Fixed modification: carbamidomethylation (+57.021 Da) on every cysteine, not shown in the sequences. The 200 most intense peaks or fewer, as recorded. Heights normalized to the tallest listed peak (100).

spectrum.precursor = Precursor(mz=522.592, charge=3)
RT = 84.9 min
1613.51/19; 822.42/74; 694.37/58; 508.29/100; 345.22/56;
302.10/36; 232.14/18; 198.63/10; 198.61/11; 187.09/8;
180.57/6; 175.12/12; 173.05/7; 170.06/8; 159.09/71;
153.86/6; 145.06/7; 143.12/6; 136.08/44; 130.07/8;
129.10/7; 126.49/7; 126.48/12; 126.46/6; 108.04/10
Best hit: DGELTDIGAWYLGR 99%
Calculated monoisotopic mass: 1564.7522 Da
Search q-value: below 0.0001
Protein: Asl1-like glycosyl hydrolase catalytic domain-containing protein (SMACR_07269, A0A8S8ZTB0)
Residues: 274-287
Measured neutral mass: 1564.754 Da
Residues whose order the peaks leave open: D1-G2, L4-I7, G8-A9
Interpreted peaks:
* 508.29 = y4
* 822.42 = y7
* 159.09 = Imm-W
* 694.37 = y5
* 345.22 = y3
* 136.08 = Imm-Y
* 302.10 = b3
* 232.14 = y2
* 175.12 = y1
* 173.05 = b2
* 145.06 = a2

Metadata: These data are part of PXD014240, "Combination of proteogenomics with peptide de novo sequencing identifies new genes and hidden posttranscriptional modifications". Source species: Sordaria macrospora. Experimental condition: strain: R19027 (wild type); genotype: wild type; genome: PRJNA391581; material: mycelium; time: 7 days; medium: BMM liquid medium; method: trypsin digestion, pH 8. Cleavage enzyme: trypsin.